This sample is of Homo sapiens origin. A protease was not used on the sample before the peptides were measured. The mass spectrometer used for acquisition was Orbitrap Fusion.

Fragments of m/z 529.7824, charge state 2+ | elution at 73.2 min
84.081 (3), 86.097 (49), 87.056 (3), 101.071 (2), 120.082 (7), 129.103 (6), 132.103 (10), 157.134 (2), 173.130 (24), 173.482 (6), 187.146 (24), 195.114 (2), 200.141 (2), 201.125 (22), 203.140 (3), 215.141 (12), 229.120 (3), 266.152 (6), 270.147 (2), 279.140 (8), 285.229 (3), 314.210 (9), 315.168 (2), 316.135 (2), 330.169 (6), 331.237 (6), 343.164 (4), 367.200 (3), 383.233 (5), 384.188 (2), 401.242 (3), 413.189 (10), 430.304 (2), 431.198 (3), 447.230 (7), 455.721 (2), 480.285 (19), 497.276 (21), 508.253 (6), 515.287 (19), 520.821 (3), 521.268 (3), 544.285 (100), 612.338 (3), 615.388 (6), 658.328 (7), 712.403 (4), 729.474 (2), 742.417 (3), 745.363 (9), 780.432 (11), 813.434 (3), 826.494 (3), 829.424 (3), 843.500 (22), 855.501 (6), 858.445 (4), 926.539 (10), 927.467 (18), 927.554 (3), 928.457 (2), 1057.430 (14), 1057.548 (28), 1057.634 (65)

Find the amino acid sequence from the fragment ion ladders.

The precursor has m/z 529.7824 and charge 2+, which gives a neutral mass of 1057.550 Da.

y series, read from the C-terminus, starting from water plus a proton (19.018):
y1 132.103: +113.085 = L/I
y2 279.140: +147.037 = M(+15.99)
y4 447.230: +168.090 = possibly A + P
y5 544.285: +97.055 = P
y6 658.328: +114.043 = N
y7 745.363: +87.035 = S
y8 858.445: +113.082 = L/I
What is left from the last y ion to MH+: 200.11 = possibly L/I + S, or T + V

b ions, from the N-terminus, starting at a proton (1.007):
b2 201.125: +200.118 = possibly L/I + S, or T + V
b3 314.210: +113.085 = L/I
b4 401.242: +87.032 = S
b5 515.287: +114.045 = N
b6 612.338: +97.051 = P
b8 780.432: +168.094 = possibly A + P
b9 927.467: +147.035 = M(+15.99)
What is left from the last b ion to MH+ less water: 113.08 = L/I

From these steps alone: [200.118]LSNP[168.094]M(+15.99)L. Leu and Ile weigh the same, so both are written L.

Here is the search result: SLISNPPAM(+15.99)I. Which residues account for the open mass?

200.118: SL, 200.116 by calculation
168.094: PA, 168.090 by calculation
Peptide mass: 1057.548 Da (calculated).

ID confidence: very strong
Ions assigned:
  86.10 imm L/I
  87.06 imm N
  132.10 y1
  173.13 a2
  195.11 internal PP
  201.13 b2
  266.15 internal PPA
  279.14 y2
  314.21 b3
  315.17 internal ISN
  316.14 internal PAM(+15.99)
  383.23 b4-H2O
  401.24 b4
  413.19 internal PPAM(+15.99)
  447.23 y4
  480.29 y5-CH4SO
  497.28 b5-H2O
  515.29 b5
  521.27 precursor-NH3++
  544.29 y5
  612.34 b6
  658.33 y6
  745.36 y7
  780.43 b8
  858.45 y8
  927.47 b9
Likely interfering peptide: TLDLNAVKAL/2 at m/z 529.32, with y2 203.14, b2 215.14, b3 330.17, y3 331.24, y4 430.30, y6 615.39, y8 843.50, b8 855.50, b9 926.54